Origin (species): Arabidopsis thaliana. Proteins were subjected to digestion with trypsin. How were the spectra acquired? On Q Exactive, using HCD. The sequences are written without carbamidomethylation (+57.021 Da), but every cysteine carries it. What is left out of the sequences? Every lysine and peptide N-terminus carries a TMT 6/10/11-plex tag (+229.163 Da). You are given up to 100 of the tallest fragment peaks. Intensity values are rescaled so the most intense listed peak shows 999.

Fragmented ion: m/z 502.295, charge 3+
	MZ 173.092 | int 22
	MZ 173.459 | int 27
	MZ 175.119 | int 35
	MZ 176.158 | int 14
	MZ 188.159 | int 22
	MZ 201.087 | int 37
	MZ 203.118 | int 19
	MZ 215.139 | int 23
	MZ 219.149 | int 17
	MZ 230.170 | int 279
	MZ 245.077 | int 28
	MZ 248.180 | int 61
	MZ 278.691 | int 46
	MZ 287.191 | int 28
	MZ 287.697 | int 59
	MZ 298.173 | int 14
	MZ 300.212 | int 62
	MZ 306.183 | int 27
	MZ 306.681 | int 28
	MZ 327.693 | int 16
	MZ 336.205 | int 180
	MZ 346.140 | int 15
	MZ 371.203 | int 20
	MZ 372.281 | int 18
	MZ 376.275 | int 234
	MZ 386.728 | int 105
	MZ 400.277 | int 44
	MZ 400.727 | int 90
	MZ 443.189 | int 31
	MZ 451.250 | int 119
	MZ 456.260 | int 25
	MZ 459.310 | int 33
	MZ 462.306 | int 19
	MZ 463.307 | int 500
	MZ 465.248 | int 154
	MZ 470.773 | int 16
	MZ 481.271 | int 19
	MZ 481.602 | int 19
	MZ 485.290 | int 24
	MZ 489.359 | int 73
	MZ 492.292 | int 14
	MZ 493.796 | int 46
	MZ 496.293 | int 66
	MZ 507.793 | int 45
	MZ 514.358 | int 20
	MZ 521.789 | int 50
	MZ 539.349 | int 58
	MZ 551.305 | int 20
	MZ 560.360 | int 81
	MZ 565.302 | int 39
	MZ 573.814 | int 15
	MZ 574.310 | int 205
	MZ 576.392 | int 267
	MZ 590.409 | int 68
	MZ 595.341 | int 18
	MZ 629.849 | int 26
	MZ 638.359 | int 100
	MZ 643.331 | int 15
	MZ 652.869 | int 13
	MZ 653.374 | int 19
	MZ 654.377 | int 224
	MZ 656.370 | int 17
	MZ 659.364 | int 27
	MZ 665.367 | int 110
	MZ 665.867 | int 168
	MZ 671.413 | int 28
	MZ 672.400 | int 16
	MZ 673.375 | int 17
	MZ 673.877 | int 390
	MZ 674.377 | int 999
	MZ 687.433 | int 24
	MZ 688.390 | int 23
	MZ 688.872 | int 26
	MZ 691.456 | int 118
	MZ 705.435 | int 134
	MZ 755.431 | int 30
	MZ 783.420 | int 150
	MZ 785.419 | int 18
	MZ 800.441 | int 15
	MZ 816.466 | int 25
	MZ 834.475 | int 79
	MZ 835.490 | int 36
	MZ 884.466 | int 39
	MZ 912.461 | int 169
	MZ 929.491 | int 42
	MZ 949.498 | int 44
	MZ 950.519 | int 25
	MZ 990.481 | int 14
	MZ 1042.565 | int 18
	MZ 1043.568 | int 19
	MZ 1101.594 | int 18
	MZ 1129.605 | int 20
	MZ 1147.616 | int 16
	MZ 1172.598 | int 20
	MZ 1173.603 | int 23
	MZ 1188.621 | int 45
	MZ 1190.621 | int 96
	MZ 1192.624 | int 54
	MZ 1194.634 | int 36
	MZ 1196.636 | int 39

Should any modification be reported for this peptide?
No modifications to list.

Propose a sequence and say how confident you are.
GLRDEELSK, 0.99

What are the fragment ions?
intact tag (230.170); b3^2 (278.691); b1 (287.191); b4-17^2 (327.693); b4^2 (336.205); a2 (372.281); y1 (376.275); b2 (400.277); b5^2 (400.727); y2 (463.307); b6^2 (465.248); precursor-18^3 (496.293); b7^2 (521.789); b3-17 (539.349); b8^2 (565.302); y3 (576.392); b4-17 (654.377); y4 (705.435); b5-17 (783.420); b5 (800.441); y5-18 (816.466); y5 (834.475); b6-17 (912.461); b6 (929.491); y6 (949.498); b7 (1042.565); b7 isotope (1043.568); b8 (1129.605)